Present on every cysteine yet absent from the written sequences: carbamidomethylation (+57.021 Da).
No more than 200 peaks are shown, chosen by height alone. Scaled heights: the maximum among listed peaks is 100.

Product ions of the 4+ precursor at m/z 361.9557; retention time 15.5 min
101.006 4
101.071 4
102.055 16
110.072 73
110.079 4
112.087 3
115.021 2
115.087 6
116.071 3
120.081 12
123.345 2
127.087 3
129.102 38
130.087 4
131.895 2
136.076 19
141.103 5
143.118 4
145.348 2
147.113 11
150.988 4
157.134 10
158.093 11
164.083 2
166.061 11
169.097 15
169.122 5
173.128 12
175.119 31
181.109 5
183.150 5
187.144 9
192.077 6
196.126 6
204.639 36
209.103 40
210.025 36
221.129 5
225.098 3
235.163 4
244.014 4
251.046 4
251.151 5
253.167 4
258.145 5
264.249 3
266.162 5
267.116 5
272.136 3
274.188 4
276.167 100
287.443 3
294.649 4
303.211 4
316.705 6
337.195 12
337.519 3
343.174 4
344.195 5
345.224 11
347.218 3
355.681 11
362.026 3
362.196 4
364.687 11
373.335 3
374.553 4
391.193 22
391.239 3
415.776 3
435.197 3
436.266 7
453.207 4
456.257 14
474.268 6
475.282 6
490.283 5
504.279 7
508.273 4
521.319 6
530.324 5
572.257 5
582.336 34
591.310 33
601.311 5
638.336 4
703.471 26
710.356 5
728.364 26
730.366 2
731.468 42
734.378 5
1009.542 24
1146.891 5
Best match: AHKVPAIHSIDTR 0.99
Elemental formula: C63H105N21O18; Precursor error: -0.7 ppm; Bonds covered: 10 of 12; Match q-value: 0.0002; Order not fixed by the main ion series: P5-I7
Annotation: 175.119 y1; 276.167 y2; 391.193 y3; 504.279 y4; 591.310 y5; 728.364 y6; 364.687 y6++; 1009.542 y9; 344.195 y12++++; 209.103 b2; 337.195 b3; 436.266 b4; 158.093 y1-NH3; 710.356 y6-H2O; 355.681 y6-H2O++; 181.109 a2; 141.103 internal PA-CO; 169.097 internal PA; 225.098 internal HS; 251.151 internal IH; 266.162 internal HK; 453.207 internal HSID; 110.072 immonium H; 112.087 immonium R-NH3

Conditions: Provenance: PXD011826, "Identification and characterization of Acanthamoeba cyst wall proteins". This sample is of Acanthamoeba castellanii str. Neff origin. Sample conditions: strain: Neff; material: purified mature cyst walls. Protease for the digest: trypsin.